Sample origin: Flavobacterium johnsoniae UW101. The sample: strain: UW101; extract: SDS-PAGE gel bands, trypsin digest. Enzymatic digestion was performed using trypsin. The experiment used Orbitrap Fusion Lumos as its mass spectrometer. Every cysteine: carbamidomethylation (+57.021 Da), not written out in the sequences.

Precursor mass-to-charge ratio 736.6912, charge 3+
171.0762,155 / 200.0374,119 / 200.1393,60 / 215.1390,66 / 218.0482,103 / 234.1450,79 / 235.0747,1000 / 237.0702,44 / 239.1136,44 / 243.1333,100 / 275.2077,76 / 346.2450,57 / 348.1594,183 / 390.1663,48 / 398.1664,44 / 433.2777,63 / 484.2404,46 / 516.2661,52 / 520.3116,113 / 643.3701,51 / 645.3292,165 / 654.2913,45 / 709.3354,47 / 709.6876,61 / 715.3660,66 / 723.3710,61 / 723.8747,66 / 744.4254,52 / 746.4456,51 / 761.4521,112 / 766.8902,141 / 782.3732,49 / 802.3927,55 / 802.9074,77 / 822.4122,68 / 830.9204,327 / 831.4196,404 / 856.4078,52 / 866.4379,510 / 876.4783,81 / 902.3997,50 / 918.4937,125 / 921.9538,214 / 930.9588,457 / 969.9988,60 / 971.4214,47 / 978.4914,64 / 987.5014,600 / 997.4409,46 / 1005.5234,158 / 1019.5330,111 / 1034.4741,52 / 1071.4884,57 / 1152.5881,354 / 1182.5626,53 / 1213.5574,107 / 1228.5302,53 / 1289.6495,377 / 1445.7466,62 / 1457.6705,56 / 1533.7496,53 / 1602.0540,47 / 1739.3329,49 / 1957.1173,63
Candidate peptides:
1. SM(ox)IEAGASGVHFEDQLSSAKK: 99%
Chemical formula: C93H150N26O34S
Calculated mass: 2207.0528 Da
Mass error: -0.5 ppm
Explained intensity: 75%
Bond coverage: 15 of 20
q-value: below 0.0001
Annotated peaks: 171.0762 is b2-CH4SO | 200.1393 is int(AK) | 215.1390 is int(IE-CO) | 235.0747 is b2 | 243.1333 is int(IE) | 275.2077 is y2 | 346.2450 is y3 | 348.1594 is b3 | 433.2777 is y4 | 484.2404 is b5-CH4SO | 520.3116 is y5 | 645.3292 is y11++ | 723.3710 is y13++ | 723.8747 is y13++ M+1 | 744.4254 is y7-NH3 | 761.4521 is y7 | 766.8902 is y14++ | 822.4122 is y16-NH3++ | 830.9204 is y16++ | 831.4196 is y16++ M+1 | 866.4379 is y17++ | 876.4783 is y8 | 921.9538 is y18-H2O++ | 930.9588 is y18++ | 978.4914 is y19-H2O++ | 987.5014 is y19++ | 1005.5234 is y9 | 1152.5881 is y10 | 1289.6495 is y11 | 1445.7466 is y13